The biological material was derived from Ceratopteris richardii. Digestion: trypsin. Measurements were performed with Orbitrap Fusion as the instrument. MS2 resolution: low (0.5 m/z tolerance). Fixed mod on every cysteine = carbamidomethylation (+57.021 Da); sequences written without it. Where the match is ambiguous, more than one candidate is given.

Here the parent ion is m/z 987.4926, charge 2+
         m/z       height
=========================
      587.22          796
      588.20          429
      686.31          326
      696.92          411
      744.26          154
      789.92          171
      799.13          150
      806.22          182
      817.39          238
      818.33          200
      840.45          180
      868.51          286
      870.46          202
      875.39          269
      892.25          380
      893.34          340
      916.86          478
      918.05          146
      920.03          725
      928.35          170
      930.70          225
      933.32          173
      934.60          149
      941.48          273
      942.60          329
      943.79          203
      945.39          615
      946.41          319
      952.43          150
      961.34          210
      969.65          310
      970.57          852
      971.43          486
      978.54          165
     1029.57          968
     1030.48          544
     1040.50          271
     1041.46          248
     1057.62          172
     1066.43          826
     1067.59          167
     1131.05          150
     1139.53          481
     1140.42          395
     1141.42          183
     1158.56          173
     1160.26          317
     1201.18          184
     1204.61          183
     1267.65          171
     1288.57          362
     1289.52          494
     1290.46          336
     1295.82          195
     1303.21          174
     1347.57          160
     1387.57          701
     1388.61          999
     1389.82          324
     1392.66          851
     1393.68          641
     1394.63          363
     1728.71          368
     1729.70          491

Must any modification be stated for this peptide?
Yes. Mods: cyclisation to pyroglutamate on the N-terminus.

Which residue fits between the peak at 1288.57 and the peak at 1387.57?
Taking the difference yields 99.00, in agreement with valine (V), residue mass 99.07.

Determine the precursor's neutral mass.
That works out to 1972.971 Da: (m/z − 1.00728) × 2.

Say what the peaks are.
587.22 y5; 686.31 y6 +V; 1029.57 y9 +PFV; 1158.56 y10 +E; 1392.66 y12 +PH; 696.92 y12^2+; 789.92 y13^2+ +W; 875.39 y15^2+ +LG; 945.39 b8; 1288.57 b11 +PFV; 1387.57 b12 +V; 1728.71 b15 +PED; 928.35 b8-17; 978.54 parent-18^2+; 946.41 b8 13C; 1030.48 y9 13C; 1393.68 y12 13C; 1729.70 b15 13C

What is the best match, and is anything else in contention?
(-17.03)-QNLGWPHEPFVVPEDVK (very high)